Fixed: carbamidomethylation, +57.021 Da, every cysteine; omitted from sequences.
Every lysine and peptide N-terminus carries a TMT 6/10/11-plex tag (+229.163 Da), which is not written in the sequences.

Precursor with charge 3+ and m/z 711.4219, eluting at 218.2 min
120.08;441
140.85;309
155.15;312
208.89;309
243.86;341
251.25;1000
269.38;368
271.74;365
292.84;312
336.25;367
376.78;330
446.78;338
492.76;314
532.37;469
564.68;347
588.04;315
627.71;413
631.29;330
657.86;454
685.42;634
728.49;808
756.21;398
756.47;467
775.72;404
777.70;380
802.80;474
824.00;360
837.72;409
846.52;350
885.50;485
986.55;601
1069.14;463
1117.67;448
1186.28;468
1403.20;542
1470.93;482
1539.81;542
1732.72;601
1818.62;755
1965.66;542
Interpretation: WLGVAETLSAFPVGVK - fairly confident, 90%
Molecular formula: C96[13C]8H164N20[15N]2O25 | Precursor mass error: -0.4 ppm | Intensity explained: 22% | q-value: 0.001 | Protein: Heterogeneous nuclear ribonucleoprotein U-like protein 1 (MGAL_10B019749, A0A8B6CXJ9) | Position in protein: 430-445 | Order taken from the database: W1-V4, L8-F11, P12-V13, G14-K16
Annotation:
ion	m/z
F immonium	120.08
y3	532.37
b4	685.42
y5	728.49
b5	756.47
b6	885.50
b7	986.55

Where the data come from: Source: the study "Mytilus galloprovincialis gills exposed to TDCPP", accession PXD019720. The sample is from Mytilus galloprovincialis. Digest: trypsin. What were the spectra measured on? LTQ Orbitrap Elite.